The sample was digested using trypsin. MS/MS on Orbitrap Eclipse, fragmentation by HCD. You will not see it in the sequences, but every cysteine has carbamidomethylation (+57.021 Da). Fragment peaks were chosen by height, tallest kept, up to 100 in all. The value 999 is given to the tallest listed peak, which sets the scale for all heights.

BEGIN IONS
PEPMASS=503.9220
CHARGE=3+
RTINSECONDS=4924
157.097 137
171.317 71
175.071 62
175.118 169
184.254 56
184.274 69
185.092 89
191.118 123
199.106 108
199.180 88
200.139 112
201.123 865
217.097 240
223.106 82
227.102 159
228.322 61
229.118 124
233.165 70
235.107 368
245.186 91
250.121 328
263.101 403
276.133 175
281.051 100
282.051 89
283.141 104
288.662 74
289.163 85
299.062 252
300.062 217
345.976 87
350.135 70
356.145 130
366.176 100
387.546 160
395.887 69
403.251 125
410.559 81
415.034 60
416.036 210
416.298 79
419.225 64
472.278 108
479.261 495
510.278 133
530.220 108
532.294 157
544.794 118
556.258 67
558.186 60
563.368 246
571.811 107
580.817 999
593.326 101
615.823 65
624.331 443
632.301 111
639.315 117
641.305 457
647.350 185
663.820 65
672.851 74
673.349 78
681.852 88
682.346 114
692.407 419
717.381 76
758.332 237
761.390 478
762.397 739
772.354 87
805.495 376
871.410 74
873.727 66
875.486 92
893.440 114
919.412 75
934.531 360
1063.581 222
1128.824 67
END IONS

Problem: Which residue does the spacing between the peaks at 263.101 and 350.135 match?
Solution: The spacing of 87.034 matches serine (S), whose residue mass is 87.032.

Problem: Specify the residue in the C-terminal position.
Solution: R = arginine.

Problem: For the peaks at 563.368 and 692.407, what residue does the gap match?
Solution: The observed gap, 129.039, agrees with the residue mass of glutamate (E), 129.043.

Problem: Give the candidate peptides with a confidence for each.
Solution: FDSPEELEFLKR
Est. probability: 0.99

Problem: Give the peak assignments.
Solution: 175.12 is y1; 200.14 is y3-NH3^2+; 235.11 is a2; 263.10 is b2; 350.14 is b3; 356.15 is PEE internal; 387.55 is y9^3+; 403.25 is y6^2+; 416.30 is y3; 532.29 is y8^2+; 563.37 is y4; 571.81 is y9-H2O^2+; 580.82 is y9^2+; 615.82 is y10-NH3^2+; 624.33 is y10^2+; 672.85 is y11-H2O^2+; 673.35 is y11-H2O^2+ iso1; 681.85 is y11^2+; 692.41 is y5; 805.50 is y6; 934.53 is y7; 1063.58 is y8